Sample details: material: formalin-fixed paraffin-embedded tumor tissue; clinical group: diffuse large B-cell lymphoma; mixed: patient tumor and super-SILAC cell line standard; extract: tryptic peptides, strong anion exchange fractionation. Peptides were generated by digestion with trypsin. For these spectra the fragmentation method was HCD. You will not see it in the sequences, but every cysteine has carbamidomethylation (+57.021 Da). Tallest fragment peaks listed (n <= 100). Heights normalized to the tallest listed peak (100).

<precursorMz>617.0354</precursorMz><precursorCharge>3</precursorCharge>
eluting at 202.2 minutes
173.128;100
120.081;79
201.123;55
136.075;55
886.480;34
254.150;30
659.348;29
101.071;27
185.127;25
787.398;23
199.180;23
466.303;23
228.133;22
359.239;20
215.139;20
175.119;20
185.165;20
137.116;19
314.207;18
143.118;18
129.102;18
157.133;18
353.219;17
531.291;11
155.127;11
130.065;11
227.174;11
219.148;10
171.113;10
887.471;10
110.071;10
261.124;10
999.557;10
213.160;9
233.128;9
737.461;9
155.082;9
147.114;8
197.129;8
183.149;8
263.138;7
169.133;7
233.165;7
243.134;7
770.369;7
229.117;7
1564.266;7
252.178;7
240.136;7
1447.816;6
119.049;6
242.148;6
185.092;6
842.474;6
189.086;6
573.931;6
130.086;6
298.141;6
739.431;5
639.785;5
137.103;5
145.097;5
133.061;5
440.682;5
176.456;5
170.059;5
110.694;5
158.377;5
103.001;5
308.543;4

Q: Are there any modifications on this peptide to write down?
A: The answer is no.

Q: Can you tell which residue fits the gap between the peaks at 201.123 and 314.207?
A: The gap amounts to 113.084; the matching residue is leucine or isoleucine (L/I) at residue mass 113.084.

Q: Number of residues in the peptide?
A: Residue count: 18.

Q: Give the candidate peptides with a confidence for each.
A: TVLAPGVVLIVQQGDLAR
Certainty: 99%

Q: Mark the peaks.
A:
imm(Q) 101.071
a_2 173.128
y_1 175.119
b_2 201.123
int(PGV) 254.150
b_3 314.207
int(PGVV) 353.219
y_3 359.239
int(PGVVL) 466.303
y_5 531.291
y_6 659.348
b_8 737.461
y_7 787.398
y_8 886.480
y_9 999.557
y_14-NH3 1447.816

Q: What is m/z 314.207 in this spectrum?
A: You are looking at b_3 at m/z 314.207, which corresponds to the first 3 residues (TVL), charge 1+.

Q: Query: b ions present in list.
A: b2, b3 and b8.